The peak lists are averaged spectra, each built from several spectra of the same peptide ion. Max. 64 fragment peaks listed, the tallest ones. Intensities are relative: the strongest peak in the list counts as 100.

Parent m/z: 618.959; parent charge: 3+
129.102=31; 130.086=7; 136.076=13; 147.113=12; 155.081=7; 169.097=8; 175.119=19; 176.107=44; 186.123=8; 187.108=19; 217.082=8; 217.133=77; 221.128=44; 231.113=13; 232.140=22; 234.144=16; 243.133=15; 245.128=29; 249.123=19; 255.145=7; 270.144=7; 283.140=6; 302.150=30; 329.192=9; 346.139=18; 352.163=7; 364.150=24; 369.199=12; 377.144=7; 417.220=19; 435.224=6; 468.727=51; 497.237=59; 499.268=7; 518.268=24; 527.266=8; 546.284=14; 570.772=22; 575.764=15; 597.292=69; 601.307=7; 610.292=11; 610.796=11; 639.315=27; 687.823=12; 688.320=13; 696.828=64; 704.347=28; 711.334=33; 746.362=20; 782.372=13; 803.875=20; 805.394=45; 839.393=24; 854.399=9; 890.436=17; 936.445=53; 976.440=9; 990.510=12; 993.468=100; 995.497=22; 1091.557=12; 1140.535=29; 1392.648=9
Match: FTDVNGETK[Carboxymethyl]TWTGQGR [very high]
Modified residues: carboxymethylation on K9 | Elemental formula: C79H119N23O29 | Theoretical neutral mass: 1853.8544 Da | Cleavages seen: 10 of 15 | Protein: DNA-binding protein StpA (stpA, P0ACG1) | Residues: 99-114 | Organism: Escherichia coli | Order not fixed by the main ion series: N5-K9, G13-Q14
Fragment matches: 696.828 (y12^2); 805.394 (y7); 221.128 (a2); 704.347 (y6); 364.150 (b3); 518.268 (y5); 232.140 (y2); 746.362 (y13^2); 803.875 (y14^2); 417.220 (y4); 249.123 (b2); 175.119 (y1); 346.139 (b3-18); 688.320 (y12-17^2); 231.113 (b2-18); 687.823 (y12-18^2); 1392.648 (y12); 854.399 (y15^2)

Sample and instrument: Species of origin: Escherichia coli. The technique used to fragment the peptides was HCD.